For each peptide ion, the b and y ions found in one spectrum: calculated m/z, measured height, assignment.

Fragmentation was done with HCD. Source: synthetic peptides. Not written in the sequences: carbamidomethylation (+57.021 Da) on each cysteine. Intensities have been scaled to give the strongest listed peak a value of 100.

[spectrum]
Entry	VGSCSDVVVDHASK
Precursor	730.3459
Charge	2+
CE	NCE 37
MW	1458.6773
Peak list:
147.113[25] = y1;157.097[57] = b2;234.145[34] = y2;244.129[14] = b3;305.182[40] = y3;442.241[100] = y4;557.268[60] = y5;606.219[21] = b6;656.336[80] = y6;705.287[11] = b7
755.405[91] = y7;854.473[43] = y8;969.500[39] = y9;1056.532[66] = y10;1216.563[12] = y11;1360.616[9] = y13

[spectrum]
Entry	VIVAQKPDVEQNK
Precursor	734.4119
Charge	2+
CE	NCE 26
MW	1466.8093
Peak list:
213.160[44] = b2;312.228[33] = b3;383.265[11] = b4;511.324[22] = b5;578.801[33] = y10^2;617.325[22] = y5;628.336[89] = y11^2;684.878[11] = y12^2;829.405[100] = y7;851.499[11] = b8
957.500[33] = y8;1085.559[22] = y9;1156.596[33] = y10;1255.664[22] = y11

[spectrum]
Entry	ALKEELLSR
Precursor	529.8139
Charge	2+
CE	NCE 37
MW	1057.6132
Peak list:
175.119[10] = y1;185.128[5] = b2;262.151[7] = y2;375.235[8] = y3;437.753[29] = y7^2;442.266[6] = b4;488.319[22] = y4;494.295[4] = y8^2;571.309[1] = b5;617.362[45] = y5
746.404[100] = y6;874.499[45] = y7;987.583[1] = y8

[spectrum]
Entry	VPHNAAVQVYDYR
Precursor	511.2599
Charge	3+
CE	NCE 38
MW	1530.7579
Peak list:
175.119[11] = y1;260.137[4] = b5^2;295.656[3] = b6^2;308.640[1] = y4^2;334.187[3] = b3;338.182[100] = y2;448.230[4] = b4;453.209[12] = y3;519.267[8] = b5;590.305[36] = b6
616.273[25] = y4;689.373[11] = b7;715.341[22] = y5;817.432[5] = b8;843.400[7] = y6

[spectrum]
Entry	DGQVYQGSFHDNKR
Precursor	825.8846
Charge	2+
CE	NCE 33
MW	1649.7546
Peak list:
173.056[10] = b2;175.119[16] = y1;301.114[100] = b3;400.183[28] = b4;417.257[23] = y3;480.736[6] = y8^2;532.284[14] = y4;563.246[6] = b5;626.297[33] = y10^2;669.343[15] = y5
675.831[17] = y11^2;739.860[5] = y12^2;768.371[10] = y13^2;816.411[13] = y6;903.443[12] = y7;960.465[72] = y8;1088.523[44] = y9;1251.587[81] = y10;1350.655[16] = y11

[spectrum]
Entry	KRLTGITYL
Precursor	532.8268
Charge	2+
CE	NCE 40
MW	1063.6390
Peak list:
132.102[56] = y1;250.171[4] = b4^2;278.682[5] = b5^2;285.203[19] = b2;295.165[100] = y2;335.224[12] = b6^2;385.748[12] = b7^2;398.287[7] = b3;467.279[9] = b8^2;499.335[14] = b4
556.357[81] = b5;669.441[84] = b6;770.488[79] = b7;933.552[19] = b8

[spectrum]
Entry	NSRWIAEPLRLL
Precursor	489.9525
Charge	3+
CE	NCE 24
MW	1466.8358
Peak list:
132.102[3] = y1;202.082[1] = b2;245.186[2] = y2;272.635[2] = b4^2;306.216[66] = y5^2;329.177[4] = b5^2;358.183[1] = b3;364.696[9] = b6^2;401.287[4] = y3;429.217[11] = b7^2
514.371[6] = y4;544.263[9] = b4;611.424[100] = y5;633.888[3] = y10^2;657.347[19] = b5;668.878[3] = b11^2;677.404[4] = y11^2;728.384[23] = b6;740.466[16] = y6;811.504[13] = y7
857.426[20] = b7

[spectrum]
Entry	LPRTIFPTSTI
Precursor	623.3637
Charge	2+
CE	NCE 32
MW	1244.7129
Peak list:
132.102[13] = y1;211.144[2] = b2;233.150[40] = y2;320.182[6] = y3;364.726[3] = b6^2;367.245[3] = b3;413.253[10] = b7^2;463.777[7] = b8^2;468.293[4] = b4;507.293[2] = b9^2
518.282[22] = y5;566.822[1] = y10^2;581.377[19] = b5;665.350[5] = y6;728.445[100] = b6;926.546[36] = b8;1013.578[26] = b9;1035.583[2] = y9;1114.625[6] = b10;1132.636[4] = y10

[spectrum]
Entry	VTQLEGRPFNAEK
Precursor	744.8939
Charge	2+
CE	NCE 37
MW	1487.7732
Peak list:
147.113[62] = y1;201.123[35] = b2;276.155[26] = y2;329.182[22] = b3;347.193[21] = y3;353.182[6] = y6^2;442.266[7] = b4;459.743[8] = y8^2;461.235[7] = y4;571.309[7] = b5
644.836[13] = y11^2;695.360[30] = y12^2;705.357[35] = y6;784.431[19] = b7;918.479[80] = y8;1028.552[5] = b9;1047.522[82] = y9;1142.595[30] = b10;1160.606[100] = y10;1213.632[9] = b11
1288.664[34] = y11;1342.675[15] = b12;1389.712[15] = y12

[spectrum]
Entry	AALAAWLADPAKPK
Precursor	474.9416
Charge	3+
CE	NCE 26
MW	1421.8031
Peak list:
143.081[44] = b2;147.113[1] = y1;244.166[27] = y2;256.166[37] = b3;270.679[24] = y5^2;327.203[15] = b4;328.192[7] = y6^2;363.711[4] = y7^2;372.261[3] = y3;398.240[7] = b5
420.253[10] = y8^2;513.293[39] = y9^2;540.350[60] = y5;548.811[54] = y10^2;584.319[93] = b6;640.872[100] = y12^2;655.377[23] = y6;676.390[25] = y13^2;697.403[5] = b7;726.414[41] = y7
839.499[24] = y8;1025.578[5] = y9;1096.615[3] = y10

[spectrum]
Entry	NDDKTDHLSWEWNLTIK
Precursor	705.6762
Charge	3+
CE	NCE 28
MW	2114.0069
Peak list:
147.113[31] = y1;230.077[38] = b2;260.197[24] = y2;345.104[14] = b3;361.245[24] = y3;413.670[100] = b7^2;470.212[52] = b8^2;474.329[10] = y4;513.728[52] = b9^2;545.290[10] = y8^2
588.372[28] = y5;606.768[14] = b10^2;671.289[34] = b11^2;713.878[7] = y11^2;764.329[10] = b12^2;771.391[3] = y12^2;774.451[72] = y6;821.350[17] = b13^2;826.333[69] = b7;877.892[7] = b14^2
885.962[17] = y14^2;903.493[59] = y7;928.416[7] = b15^2;939.417[7] = b8;943.476[31] = y15^2;1000.989[14] = y16^2;1026.449[10] = b9;1089.573[55] = y8;1176.605[86] = y9;1289.689[10] = y10

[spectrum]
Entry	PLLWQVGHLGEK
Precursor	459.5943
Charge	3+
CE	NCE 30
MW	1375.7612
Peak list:
147.113[19] = y1;167.092[1] = y3^2;211.144[84] = b2;276.155[1] = y2;292.164[14] = y5^2;320.674[9] = y6^2;324.228[30] = b3;333.177[28] = y3;370.208[4] = y7^2;434.238[5] = y8^2
446.261[36] = y4;466.261[9] = b8^2;522.803[1] = b9^2;583.320[17] = y5;583.819[34] = y10^2;615.835[1] = b11^2;638.366[18] = b5;640.341[100] = y6;739.410[78] = y7;794.456[1] = b7
867.468[52] = y8;1053.548[23] = y9

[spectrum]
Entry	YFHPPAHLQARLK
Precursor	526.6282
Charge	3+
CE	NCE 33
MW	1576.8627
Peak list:
147.113[40] = y1;260.197[10] = y2;311.139[79] = b2;321.655[45] = b5^2;357.174[21] = b6^2;364.742[3] = y6^2;416.298[50] = y3;425.703[9] = b7^2;433.272[4] = y7^2;448.198[20] = b3
468.791[2] = y8^2;482.245[9] = b8^2;487.335[33] = y4;517.317[50] = y9^2;545.251[12] = b4;546.275[8] = b9^2;565.843[100] = y10^2;615.394[34] = y5;634.373[32] = y11^2;642.303[52] = b5
707.907[12] = y12^2;713.341[11] = b6;728.478[71] = y6;850.399[2] = b7;865.537[77] = y7;936.574[27] = y8;1033.626[9] = y9

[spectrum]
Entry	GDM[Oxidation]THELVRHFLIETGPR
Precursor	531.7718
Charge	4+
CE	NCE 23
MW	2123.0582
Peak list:
173.056[3] = b2;215.624[6] = y4^2;272.172[6] = y2;280.145[3] = y5^2;329.193[24] = y3;336.687[18] = y6^2;430.241[67] = y4;447.212[15] = b11^3;484.907[42] = b12^3;522.601[27] = b13^3
559.283[82] = y5;565.615[52] = b14^3;568.650[3] = y14^3;596.780[21] = b10^2;599.298[9] = b15^3;602.332[9] = y15^3;651.344[21] = y16^3;670.314[48] = b11^2;672.367[39] = y6;726.856[100] = b12^2
783.398[21] = b13^2;847.920[12] = b14^2